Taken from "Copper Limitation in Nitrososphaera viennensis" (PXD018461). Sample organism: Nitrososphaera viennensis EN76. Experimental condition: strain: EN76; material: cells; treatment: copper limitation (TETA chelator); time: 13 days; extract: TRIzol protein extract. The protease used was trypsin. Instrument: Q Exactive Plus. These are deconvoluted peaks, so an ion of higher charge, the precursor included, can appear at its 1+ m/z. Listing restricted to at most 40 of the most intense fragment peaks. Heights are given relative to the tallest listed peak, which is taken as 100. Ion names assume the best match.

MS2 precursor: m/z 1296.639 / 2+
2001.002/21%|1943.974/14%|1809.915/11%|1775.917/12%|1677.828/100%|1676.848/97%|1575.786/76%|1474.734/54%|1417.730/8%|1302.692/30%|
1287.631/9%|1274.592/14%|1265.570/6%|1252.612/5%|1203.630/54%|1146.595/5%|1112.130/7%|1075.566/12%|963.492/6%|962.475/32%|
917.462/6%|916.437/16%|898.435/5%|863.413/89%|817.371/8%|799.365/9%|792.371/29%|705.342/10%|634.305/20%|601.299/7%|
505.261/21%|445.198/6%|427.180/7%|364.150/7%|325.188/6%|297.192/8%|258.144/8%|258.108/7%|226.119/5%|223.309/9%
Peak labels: 505.261 is y4, 634.305 is y5, 705.342 is y6, 792.371 is y7, 863.413 is y8, 962.475 is y9, 1075.566 is y10, 1146.595 is y11, 1203.630 is y12, 1302.692 is y13, 1417.730 is y14, 1474.734 is y15, 1575.786 is y16, 1676.848 is y17, 1775.917 is y18, 1943.974 is y20, 2001.002 is y21, 445.198 is b4, 817.371 is b8, 916.437 is b9, 258.144 is y2-18, 963.492 is y20-18(2+), 427.180 is b4-18, 799.365 is b8-18, 898.435 is b9-18, 1287.631 is parent-18(2+), 226.119 is int(GPA), 258.108 is int(QE), 325.188 is int(GPAV), 364.150 is int(SEF)
Putative IDs:
#1 LDSEFGPAVTTGDVGALVASAETQEK (0.99)
Chemical formula: C111H178N28O43
Theoretical neutral mass: 2591.2603 Da
Matched intensity: 80%
Backbone bonds with an ion: 18 of 25
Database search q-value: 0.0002
Source protein: Phosphopantetheine adenylyltransferase (coaD, A0A060HFR0)
Location: 80-105
Observed mass: 2591.263 Da
Stretches of unproven order: L1-E4, P7-A8, T23-K26